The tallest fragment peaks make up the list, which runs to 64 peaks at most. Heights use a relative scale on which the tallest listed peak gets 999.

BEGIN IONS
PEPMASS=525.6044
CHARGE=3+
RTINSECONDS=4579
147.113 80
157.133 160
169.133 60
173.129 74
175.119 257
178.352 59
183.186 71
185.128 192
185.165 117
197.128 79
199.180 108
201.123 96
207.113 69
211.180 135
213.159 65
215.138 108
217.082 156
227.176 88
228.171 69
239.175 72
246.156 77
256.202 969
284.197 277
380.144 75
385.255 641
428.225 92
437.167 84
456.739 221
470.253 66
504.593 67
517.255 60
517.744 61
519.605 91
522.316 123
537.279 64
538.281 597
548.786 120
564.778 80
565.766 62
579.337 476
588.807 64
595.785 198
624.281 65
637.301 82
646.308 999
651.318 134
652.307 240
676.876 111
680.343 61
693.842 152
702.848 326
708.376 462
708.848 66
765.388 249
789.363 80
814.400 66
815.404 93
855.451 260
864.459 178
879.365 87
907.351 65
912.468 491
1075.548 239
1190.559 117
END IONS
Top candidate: [Carbamidomethyl]-ILTDYGFEGHPLR
Estimated probability: 80%
Measured neutral mass: 1573.791 Da
Annotated peaks: 175.119 [y1], 197.128 [int LT-H2O], 215.138 [int LT], 217.082 [int TD], 256.202 [a2], 284.197 [b2], 380.144 [int TDY], 385.255 [y3], 428.225 [y7++], 437.167 [int TDYG], 456.739 [y8++], 519.605 [parent-H2O+++], 522.316 [y4], 579.337 [y5], 595.785 [b10++], 637.301 [y11-H2O++], 646.308 [y11++], 693.842 [y12-H2O++], 702.848 [y12++], 708.376 [y6], 855.451 [y7], 912.468 [y8], 1075.548 [y9], 1190.559 [b10]

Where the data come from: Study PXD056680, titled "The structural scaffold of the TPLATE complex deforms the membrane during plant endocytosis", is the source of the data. The specimen is from Arabidopsis thaliana. Proteins were cut into peptides with trypsin.